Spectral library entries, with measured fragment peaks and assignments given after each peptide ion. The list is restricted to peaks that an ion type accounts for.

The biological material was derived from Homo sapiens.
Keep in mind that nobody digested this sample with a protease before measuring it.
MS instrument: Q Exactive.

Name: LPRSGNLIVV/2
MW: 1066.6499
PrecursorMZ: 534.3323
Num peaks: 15
183.149 2 a2
185.165 1 int IV-CO
211.144 2 b2
213.159 2 int IV
217.154 19 y2
597.346 2 a6
625.342 25 b6
710.429 32 a7
721.399 4 b7-NH3
738.425 100 b7
823.514 47 a8
834.488 3 b8-NH3
851.508 86 b8
922.584 4 a9
950.576 7 b9
Confidence in the match: confident